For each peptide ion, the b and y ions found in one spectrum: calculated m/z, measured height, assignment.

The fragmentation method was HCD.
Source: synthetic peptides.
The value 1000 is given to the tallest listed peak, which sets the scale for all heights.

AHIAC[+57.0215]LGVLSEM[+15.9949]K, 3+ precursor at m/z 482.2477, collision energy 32
> m/z 147.113; rel 65; annotation y1
> m/z 209.103; rel 369; annotation b2
> m/z 277.131; rel 121; annotation b5²⁺
> m/z 294.148; rel 402; annotation y2
> m/z 312.157; rel 168; annotation y5²⁺
> m/z 322.187; rel 343; annotation b3
> m/z 333.673; rel 63; annotation b6²⁺
> m/z 362.184; rel 80; annotation b7²⁺
> m/z 393.224; rel 322; annotation b4
> m/z 423.191; rel 99; annotation y3
> m/z 468.260; rel 15; annotation b9²⁺
> m/z 510.223; rel 964; annotation y4
> m/z 553.255; rel 866; annotation b5
> m/z 623.307; rel 875; annotation y5
> m/z 666.339; rel 132; annotation b6
> m/z 722.375; rel 158; annotation y6
> m/z 723.361; rel 1000; annotation b7
> m/z 779.397; rel 199; annotation y7
> m/z 822.429; rel 301; annotation b8

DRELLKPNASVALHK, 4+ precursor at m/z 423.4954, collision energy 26
> m/z 147.113; rel 310; annotation y1
> m/z 199.132; rel 26; annotation y3²⁺
> m/z 234.650; rel 206; annotation y4²⁺
> m/z 272.135; rel 25; annotation b2
> m/z 284.172; rel 316; annotation y2
> m/z 312.847; rel 42; annotation y9³⁺
> m/z 327.700; rel 102; annotation y6²⁺
> m/z 375.540; rel 94; annotation b10³⁺
> m/z 378.224; rel 25; annotation b6²⁺
> m/z 397.256; rel 321; annotation y3
> m/z 401.178; rel 79; annotation b3
> m/z 432.242; rel 25; annotation b12³⁺
> m/z 468.293; rel 1000; annotation y4
> m/z 468.767; rel 234; annotation y9²⁺
> m/z 483.772; rel 280; annotation b8²⁺
> m/z 514.262; rel 130; annotation b4
> m/z 515.623; rel 109; annotation b14³⁺
> m/z 519.291; rel 719; annotation b9²⁺
> m/z 525.982; rel 28; annotation y14³⁺
> m/z 532.814; rel 47; annotation y10²⁺
> m/z 562.807; rel 624; annotation b10²⁺
> m/z 567.361; rel 369; annotation y5
> m/z 612.341; rel 161; annotation b11²⁺
> m/z 627.346; rel 480; annotation b5
> m/z 647.859; rel 49; annotation b12²⁺
> m/z 654.393; rel 93; annotation y6
> m/z 725.430; rel 30; annotation y7
> m/z 755.441; rel 93; annotation b6

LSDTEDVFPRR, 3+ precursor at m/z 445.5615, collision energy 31
> m/z 175.119; rel 66; annotation y1
> m/z 201.123; rel 53; annotation b2
> m/z 214.640; rel 9; annotation y3²⁺
> m/z 288.174; rel 19; annotation y4²⁺
> m/z 337.708; rel 225; annotation y5²⁺
> m/z 395.222; rel 83; annotation y6²⁺
> m/z 417.198; rel 3; annotation b4
> m/z 428.273; rel 40; annotation y3
> m/z 459.743; rel 35; annotation y7²⁺
> m/z 510.267; rel 440; annotation y8²⁺
> m/z 567.781; rel 458; annotation y9²⁺
> m/z 575.341; rel 25; annotation y4
> m/z 580.783; rel 2; annotation b10²⁺
> m/z 611.297; rel 1000; annotation y10²⁺
> m/z 674.410; rel 16; annotation y5
> m/z 789.437; rel 14; annotation y6
> m/z 918.479; rel 9; annotation y7

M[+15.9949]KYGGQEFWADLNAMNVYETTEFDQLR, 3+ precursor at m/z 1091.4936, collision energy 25
> m/z 175.119; rel 121; annotation y1
> m/z 276.138; rel 110; annotation b2
> m/z 288.203; rel 60; annotation y2
> m/z 416.262; rel 184; annotation y3
> m/z 439.201; rel 50; annotation b3
> m/z 496.222; rel 33; annotation b4
> m/z 531.289; rel 169; annotation y4
> m/z 572.250; rel 38; annotation b9²⁺
> m/z 607.769; rel 25; annotation b10²⁺
> m/z 665.282; rel 122; annotation b11²⁺
> m/z 678.357; rel 260; annotation y5
> m/z 681.302; rel 52; annotation b6
> m/z 721.824; rel 60; annotation b12²⁺
> m/z 778.846; rel 73; annotation b13²⁺
> m/z 807.400; rel 217; annotation y6
> m/z 810.345; rel 111; annotation b7
> m/z 814.364; rel 239; annotation b14²⁺
> m/z 823.380; rel 23; annotation y13²⁺
> m/z 879.884; rel 27; annotation b15²⁺
> m/z 908.447; rel 338; annotation y7
> m/z 936.906; rel 112; annotation b16²⁺
> m/z 957.413; rel 129; annotation b8
> m/z 972.462; rel 24; annotation y16²⁺
> m/z 986.440; rel 198; annotation b17²⁺
> m/z 1009.495; rel 474; annotation y8
> m/z 1065.494; rel 56; annotation y18²⁺
> m/z 1132.493; rel 32; annotation b19²⁺
> m/z 1138.537; rel 476; annotation y9
> m/z 1143.493; rel 96; annotation b9
> m/z 1214.530; rel 74; annotation b10
> m/z 1296.589; rel 21; annotation y21²⁺
> m/z 1301.601; rel 1000; annotation y10
> m/z 1329.557; rel 93; annotation b11
> m/z 1400.669; rel 190; annotation y11
> m/z 1442.641; rel 52; annotation b12
> m/z 1514.712; rel 208; annotation y12
> m/z 1627.721; rel 30; annotation b14
> m/z 1645.753; rel 90; annotation y13
> m/z 1716.790; rel 45; annotation y14

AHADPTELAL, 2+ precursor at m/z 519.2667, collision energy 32
> m/z 132.102; rel 203; annotation y1
> m/z 203.139; rel 235; annotation y2
> m/z 209.103; rel 64; annotation b2
> m/z 280.140; rel 51; annotation b3
> m/z 297.138; rel 7; annotation b6²⁺
> m/z 316.223; rel 7; annotation y3
> m/z 361.659; rel 34; annotation b7²⁺
> m/z 395.167; rel 221; annotation b4
> m/z 418.201; rel 29; annotation b8²⁺
> m/z 453.719; rel 8; annotation b9²⁺
> m/z 492.220; rel 11; annotation b5
> m/z 593.268; rel 64; annotation b6
> m/z 722.310; rel 1000; annotation b7
> m/z 835.394; rel 345; annotation b8
> m/z 906.432; rel 110; annotation b9

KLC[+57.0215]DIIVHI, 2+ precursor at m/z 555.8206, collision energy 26
> m/z 242.186; rel 99; annotation b2
> m/z 269.161; rel 922; annotation y2
> m/z 368.229; rel 160; annotation y3
> m/z 490.273; rel 1000; annotation b8²⁺
> m/z 709.424; rel 134; annotation y6
> m/z 743.412; rel 163; annotation b6
> m/z 842.480; rel 863; annotation b7
> m/z 869.455; rel 395; annotation y7
> m/z 982.539; rel 326; annotation y8

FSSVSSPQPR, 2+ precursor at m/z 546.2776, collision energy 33
> m/z 175.119; rel 21; annotation y1
> m/z 235.108; rel 200; annotation b2
> m/z 272.172; rel 82; annotation y2
> m/z 292.661; rel 5; annotation y5²⁺
> m/z 322.140; rel 59; annotation b3
> m/z 385.711; rel 5; annotation y7²⁺
> m/z 400.230; rel 13; annotation y3
> m/z 421.208; rel 11; annotation b4
> m/z 497.283; rel 343; annotation y4
> m/z 508.240; rel 7; annotation b5
> m/z 584.315; rel 269; annotation y5
> m/z 671.347; rel 1000; annotation y6
> m/z 770.416; rel 195; annotation y7
> m/z 857.448; rel 478; annotation y8
> m/z 944.480; rel 173; annotation y9

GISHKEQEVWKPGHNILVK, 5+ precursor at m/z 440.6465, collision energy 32
> m/z 147.113; rel 1000; annotation y1
> m/z 171.113; rel 351; annotation b2
> m/z 175.104; rel 27; annotation b5³⁺
> m/z 236.678; rel 31; annotation y4²⁺
> m/z 246.181; rel 407; annotation y2
> m/z 258.145; rel 33; annotation b3
> m/z 293.180; rel 98; annotation y8³⁺
> m/z 359.265; rel 404; annotation y3
> m/z 362.229; rel 183; annotation y6²⁺
> m/z 390.704; rel 112; annotation b7²⁺
> m/z 390.740; rel 71; annotation y7²⁺
> m/z 395.204; rel 88; annotation b4
> m/z 397.905; rel 39; annotation y10³⁺
> m/z 439.266; rel 943; annotation y8²⁺
> m/z 441.567; rel 92; annotation b11³⁺
> m/z 455.225; rel 188; annotation b8²⁺
> m/z 472.349; rel 98; annotation y4
> m/z 503.314; rel 171; annotation y9²⁺
> m/z 504.759; rel 208; annotation b9²⁺
> m/z 538.611; rel 120; annotation b14³⁺
> m/z 576.625; rel 250; annotation b15³⁺
> m/z 586.392; rel 188; annotation y5
> m/z 596.353; rel 128; annotation y10²⁺
> m/z 597.799; rel 57; annotation b10²⁺
> m/z 602.340; rel 177; annotation y15³⁺
> m/z 614.320; rel 139; annotation b16³⁺
> m/z 645.888; rel 67; annotation y11²⁺
> m/z 877.525; rel 331; annotation y8
> m/z 909.442; rel 79; annotation b8
> m/z 1008.511; rel 127; annotation b9

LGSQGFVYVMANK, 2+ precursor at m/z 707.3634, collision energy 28
> m/z 147.113; rel 90; annotation y1
> m/z 171.113; rel 196; annotation b2
> m/z 258.145; rel 113; annotation b3
> m/z 261.156; rel 197; annotation y2
> m/z 332.193; rel 260; annotation y3
> m/z 386.203; rel 124; annotation b4
> m/z 443.225; rel 52; annotation b5
> m/z 463.233; rel 477; annotation y4
> m/z 562.302; rel 318; annotation y5
> m/z 578.795; rel 69; annotation y10²⁺
> m/z 590.293; rel 85; annotation b6
> m/z 622.311; rel 63; annotation y11²⁺
> m/z 650.821; rel 28; annotation y12²⁺
> m/z 689.362; rel 130; annotation b7
> m/z 725.365; rel 647; annotation y6
> m/z 824.433; rel 579; annotation y7
> m/z 852.425; rel 48; annotation b8
> m/z 951.493; rel 59; annotation b9
> m/z 971.502; rel 333; annotation y8
> m/z 1028.523; rel 1000; annotation y9
> m/z 1082.534; rel 22; annotation b10
> m/z 1153.571; rel 16; annotation b11
> m/z 1156.582; rel 85; annotation y10
> m/z 1243.614; rel 66; annotation y11
> m/z 1267.614; rel 7; annotation b12
> m/z 1300.635; rel 146; annotation y12

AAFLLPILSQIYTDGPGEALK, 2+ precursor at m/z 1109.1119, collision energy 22
> m/z 147.113; rel 99; annotation y1
> m/z 260.197; rel 112; annotation y2
> m/z 290.150; rel 159; annotation b3
> m/z 331.234; rel 159; annotation y3
> m/z 403.234; rel 754; annotation b4
> m/z 516.318; rel 1000; annotation b5
> m/z 671.372; rel 483; annotation y7
> m/z 726.455; rel 127; annotation b7
> m/z 786.399; rel 192; annotation y8
> m/z 839.539; rel 136; annotation b8
> m/z 851.457; rel 490; annotation y16²⁺
> m/z 887.447; rel 167; annotation y9
> m/z 907.999; rel 135; annotation y17²⁺
> m/z 1050.510; rel 275; annotation y10
> m/z 1054.630; rel 89; annotation b10
> m/z 1163.594; rel 148; annotation y11
> m/z 1167.714; rel 131; annotation b11
> m/z 1378.685; rel 227; annotation y13
> m/z 1701.906; rel 715; annotation y16

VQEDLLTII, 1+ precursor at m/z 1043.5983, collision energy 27
> m/z 228.134; rel 359; annotation b2
> m/z 357.177; rel 285; annotation b3
> m/z 472.204; rel 563; annotation b4
> m/z 585.288; rel 1000; annotation b5
> m/z 698.372; rel 780; annotation b6
> m/z 799.420; rel 575; annotation b7
> m/z 912.504; rel 213; annotation b8